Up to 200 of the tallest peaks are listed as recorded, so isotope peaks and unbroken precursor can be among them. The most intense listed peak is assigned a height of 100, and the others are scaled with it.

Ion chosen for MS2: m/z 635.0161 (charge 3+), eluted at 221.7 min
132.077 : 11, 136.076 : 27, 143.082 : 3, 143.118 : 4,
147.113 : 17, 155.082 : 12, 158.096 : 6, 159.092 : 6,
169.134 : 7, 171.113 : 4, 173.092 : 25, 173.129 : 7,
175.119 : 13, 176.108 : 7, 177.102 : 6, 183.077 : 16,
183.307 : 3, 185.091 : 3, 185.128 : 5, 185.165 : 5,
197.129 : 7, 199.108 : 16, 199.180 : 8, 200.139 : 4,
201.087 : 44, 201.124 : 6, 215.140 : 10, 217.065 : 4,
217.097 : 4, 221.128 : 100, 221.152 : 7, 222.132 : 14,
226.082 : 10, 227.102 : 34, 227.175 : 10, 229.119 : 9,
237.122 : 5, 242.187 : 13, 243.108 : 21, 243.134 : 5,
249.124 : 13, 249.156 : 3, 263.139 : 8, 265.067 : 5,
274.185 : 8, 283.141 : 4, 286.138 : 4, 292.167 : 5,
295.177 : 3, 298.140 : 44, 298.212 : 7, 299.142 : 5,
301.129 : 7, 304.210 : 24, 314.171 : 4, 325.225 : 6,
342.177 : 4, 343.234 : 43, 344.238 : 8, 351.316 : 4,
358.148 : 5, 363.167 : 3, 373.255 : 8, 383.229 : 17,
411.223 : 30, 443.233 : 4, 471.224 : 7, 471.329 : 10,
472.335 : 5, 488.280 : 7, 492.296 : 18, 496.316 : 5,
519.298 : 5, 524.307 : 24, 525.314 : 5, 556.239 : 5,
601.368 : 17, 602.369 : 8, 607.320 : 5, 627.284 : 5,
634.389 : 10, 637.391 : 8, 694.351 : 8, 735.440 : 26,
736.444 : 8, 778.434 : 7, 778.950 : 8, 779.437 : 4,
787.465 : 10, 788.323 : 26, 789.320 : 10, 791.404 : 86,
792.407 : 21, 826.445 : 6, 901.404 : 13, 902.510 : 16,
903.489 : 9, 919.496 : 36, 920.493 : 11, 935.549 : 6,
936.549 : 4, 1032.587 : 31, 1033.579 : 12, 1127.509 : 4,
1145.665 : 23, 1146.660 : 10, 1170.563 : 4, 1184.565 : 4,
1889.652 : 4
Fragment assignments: a2+ 173.092; y1+ 175.119; b2-H2O+ 183.077; b2+ 201.087; int. PEA 298.140; int. AII 298.212; int. PEA iso1 299.142; int. EAI 314.171; int. PEAI 411.223; y4+ 492.296; y14+++ 519.298; int. PEAII 524.307; int. PEAII iso1 525.314; b5-H2O+ 556.239; y5+ 607.320; b6-H2O+ 627.284; int. PEAIII 637.391; y6+ 694.351; y7+ 791.404; y7+ iso1 792.407; y8+ 919.496; y8+ iso1 920.493; y9+ 1032.587; y10+ 1145.665; y10+ iso1 1146.660
Potential peptides: {"EAFPEAIIIKPSDIFGR": "99%"}
Calculated monoisotopic mass: 1902.0251 Da
Mass error: +0.7 ppm
Explained intensity: 36%
Cleavages seen: 10 of 16
Organism: Callithrix jacchus

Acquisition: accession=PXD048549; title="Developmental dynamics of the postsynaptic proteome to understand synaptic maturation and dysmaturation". Organisms in this study: Callithrix jacchus and Mus musculus. Experimental condition: health: normal; time: adult; extract: postsynaptic density fraction. Peptides were generated by digestion with trypsin. Spectra from Q Exactive HF-X, fragmentation method HCD.